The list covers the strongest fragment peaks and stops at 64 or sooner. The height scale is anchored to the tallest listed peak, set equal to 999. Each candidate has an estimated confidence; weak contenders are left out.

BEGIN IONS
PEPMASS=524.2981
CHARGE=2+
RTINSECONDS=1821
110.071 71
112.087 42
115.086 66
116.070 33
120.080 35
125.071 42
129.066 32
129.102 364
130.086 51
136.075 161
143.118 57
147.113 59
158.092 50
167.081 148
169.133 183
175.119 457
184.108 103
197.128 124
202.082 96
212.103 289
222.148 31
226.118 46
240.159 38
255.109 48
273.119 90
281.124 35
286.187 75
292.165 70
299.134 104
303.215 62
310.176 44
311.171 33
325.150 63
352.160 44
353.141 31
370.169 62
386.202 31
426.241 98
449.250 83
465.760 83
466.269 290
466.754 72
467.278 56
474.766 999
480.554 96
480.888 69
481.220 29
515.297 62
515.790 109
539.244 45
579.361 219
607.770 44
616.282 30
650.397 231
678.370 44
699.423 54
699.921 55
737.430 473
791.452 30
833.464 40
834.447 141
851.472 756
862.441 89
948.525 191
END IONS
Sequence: VPNSAIYKR
Match confidence: confident
Formula: C47H78N14O13; Calculated mass: 1046.5873 Da; Explained intensity: 71%; Backbone bonds with an ion: 7 of 8; Species: Homo sapiens; Observed mass: 1046.582 Da; Residues the ladder does not order: I6-Y7
Interpreted peaks:
474.766,y8^2+
851.472,y7
737.430,y6
175.119,y1
212.103,int. PN
650.397,y5
579.361,y4
948.525,y8
169.133,a2
136.075,imm(Y)
834.447,y7-17
197.128,b2
515.790,precursor-17^2+
299.134,int. PNS
184.108,int. PN-28
426.241,y7^2+
202.082,int. NS
273.119,int. NSA
465.760,y8-18^2+
449.250,y3-17
286.187,y2-17
292.165,int. YK
303.215,y2
370.169,int. PNSA
515.297,precursor-18^2+
158.092,y1-17
255.109,int. NSA-18
112.087,imm(R-17)
833.464,y7-18
281.124,int. PNS-18
311.171,b3
386.202,int. NSAI

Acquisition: The sample originates from Homo sapiens. Recorded for this sample: strain: Expi293F; material: purified recombinant PBAF complex bound to acetylated nucleosome; treatment: DSS cross-linking with ADP-BeF3. Peptides were produced with trypsin as the protease. MS instrument: Q Exactive | fragmentation: HCD.